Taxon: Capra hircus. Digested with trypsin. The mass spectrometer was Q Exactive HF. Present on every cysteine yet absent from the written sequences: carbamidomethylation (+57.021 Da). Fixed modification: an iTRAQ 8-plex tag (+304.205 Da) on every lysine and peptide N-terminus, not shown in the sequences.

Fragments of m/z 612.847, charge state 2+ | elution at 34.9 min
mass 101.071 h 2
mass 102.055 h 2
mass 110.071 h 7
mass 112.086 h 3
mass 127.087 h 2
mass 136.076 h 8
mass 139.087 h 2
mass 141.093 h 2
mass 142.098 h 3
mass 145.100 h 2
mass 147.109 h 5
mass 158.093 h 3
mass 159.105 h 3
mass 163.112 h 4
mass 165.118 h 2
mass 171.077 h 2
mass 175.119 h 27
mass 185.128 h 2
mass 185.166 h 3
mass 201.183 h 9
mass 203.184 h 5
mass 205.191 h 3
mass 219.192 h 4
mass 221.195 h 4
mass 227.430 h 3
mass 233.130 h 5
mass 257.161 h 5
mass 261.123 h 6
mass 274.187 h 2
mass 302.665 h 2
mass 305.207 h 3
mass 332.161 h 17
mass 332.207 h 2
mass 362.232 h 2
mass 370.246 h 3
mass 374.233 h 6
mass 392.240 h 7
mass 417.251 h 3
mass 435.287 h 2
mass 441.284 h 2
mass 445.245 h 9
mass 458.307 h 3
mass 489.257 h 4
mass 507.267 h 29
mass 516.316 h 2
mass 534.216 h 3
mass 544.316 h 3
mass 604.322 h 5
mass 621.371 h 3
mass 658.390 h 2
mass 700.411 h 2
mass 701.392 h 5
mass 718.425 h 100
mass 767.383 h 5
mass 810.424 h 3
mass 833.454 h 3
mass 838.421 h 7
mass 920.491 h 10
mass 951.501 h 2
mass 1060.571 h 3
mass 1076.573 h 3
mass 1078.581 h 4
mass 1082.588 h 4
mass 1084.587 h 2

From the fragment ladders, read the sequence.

At charge 2+, a precursor m/z of 612.847 gives a neutral mass of 1223.679 Da.

y ions: C-terminus first, starting mass water plus a proton (19.018):
y1 175.119: +156.101 = R
y2 274.187: +99.068 = V
y4 458.307: +184.120 = a gap (could be A + L/I, in either order)
y5 621.371: +163.064 = Y
y6 718.425: +97.054 = P
y7 833.454: +115.029 = D
From the last y ion up to MH+: 391.23 = S with the terminal +304.21

For the b series, read from the N-terminus and start from a proton (1.007):
b1 392.240: +391.233 = S with the terminal +304.21
b2 507.267: +115.027 = D
b3 604.322: +97.055 = P
b4 767.383: +163.061 = Y
b5 838.421: +71.038 = A
b6 951.501: +113.080 = L/I
Going from the last b ion to the whole peptide (MH+ minus water): 255.18 = a gap (could be R + V, in either order)

The matching sequence is SDPYALVR, which has a calculated mass of 1223.682 Da. Note that the steps do not separate L from I.

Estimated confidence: confident
Peak identities: 112.086: immonium R-17; 136.076: immonium Y; 158.093: y1-17; 175.119: y1; 185.128: internal-AL; 233.130: internal-PY-28; 257.161: y2-17; 261.123: internal-PY; 274.187: y2; 332.161: internal-PYA; 370.246: y3-17; 392.240: b1; 441.284: y4-17; 445.245: internal-PYAL; 458.307: y4; 489.257: b2-18; 507.267: b2; 604.322: b3; 621.371: y5; 701.392: y6-17; 718.425: y6; 767.383: b4; 810.424: a5; 833.454: y7; 838.421: b5; 951.501: b6